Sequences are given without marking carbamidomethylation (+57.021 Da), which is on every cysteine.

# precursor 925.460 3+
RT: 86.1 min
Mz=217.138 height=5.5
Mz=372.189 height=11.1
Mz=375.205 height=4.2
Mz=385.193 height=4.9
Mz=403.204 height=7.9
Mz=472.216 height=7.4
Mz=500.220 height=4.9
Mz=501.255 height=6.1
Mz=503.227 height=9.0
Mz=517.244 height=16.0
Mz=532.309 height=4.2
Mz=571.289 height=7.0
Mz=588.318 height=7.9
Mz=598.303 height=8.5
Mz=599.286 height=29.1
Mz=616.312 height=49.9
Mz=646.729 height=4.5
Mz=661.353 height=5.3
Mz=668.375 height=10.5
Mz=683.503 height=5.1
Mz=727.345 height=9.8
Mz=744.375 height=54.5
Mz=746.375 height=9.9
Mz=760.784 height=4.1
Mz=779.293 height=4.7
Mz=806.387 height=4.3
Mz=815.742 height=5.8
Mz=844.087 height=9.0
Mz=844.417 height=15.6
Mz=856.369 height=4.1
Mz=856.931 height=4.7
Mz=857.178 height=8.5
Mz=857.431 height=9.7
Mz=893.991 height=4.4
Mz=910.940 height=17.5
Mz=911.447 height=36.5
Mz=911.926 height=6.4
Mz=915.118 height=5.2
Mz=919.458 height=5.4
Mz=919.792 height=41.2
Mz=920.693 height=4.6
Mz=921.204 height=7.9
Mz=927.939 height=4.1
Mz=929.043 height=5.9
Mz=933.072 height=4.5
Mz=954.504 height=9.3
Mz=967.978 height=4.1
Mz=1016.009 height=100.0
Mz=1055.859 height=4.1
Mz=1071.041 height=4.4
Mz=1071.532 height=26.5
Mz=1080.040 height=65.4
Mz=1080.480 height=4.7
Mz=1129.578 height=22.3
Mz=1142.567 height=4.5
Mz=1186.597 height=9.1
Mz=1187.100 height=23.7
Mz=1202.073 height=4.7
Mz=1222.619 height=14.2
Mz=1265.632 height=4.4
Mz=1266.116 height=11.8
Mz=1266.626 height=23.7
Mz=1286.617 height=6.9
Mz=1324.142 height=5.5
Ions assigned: 661.353 is y6, 910.940 is y16^2+, 1016.009 is y18^2+, 1080.040 is y19^2+, 1129.578 is y20^2+, 1186.597 is y21^2+, 1265.632 is y23^2+, 844.087 is y23^3+, 403.204 is b4, 517.244 is b5, 616.312 is b6, 744.375 is b7, 954.504 is b9, 1071.041 is y19-18^2+, 1071.532 is y19-17^2+, 385.193 is b4-18, 500.220 is b5-17, 598.303 is b6-18, 599.286 is b6-17, 727.345 is b7-17, 217.138 is a2, 375.205 is a4, 588.318 is a6, 919.458 is prec-18^3+, 919.792 is prec-17^3+, 372.189 is int(SANV), 844.417 is y23^3+ 13C, 911.447 is y16^2+ 13C, 1187.100 is y21^2+ 13C
Peptide: LMSANVQPIPIGLECFIDDKDVN[+0.9840]GK - 0.75 / another sequence or form - 0.25
Precursor neutral mass: 2773.358 Da

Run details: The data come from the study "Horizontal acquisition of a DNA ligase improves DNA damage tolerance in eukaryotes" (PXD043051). The sample was sourced from Adineta vaga. Recorded for this sample: material: whole animal soluble protein extract. The digestion used trypsin. Analysis was carried out on timsTOF Pro.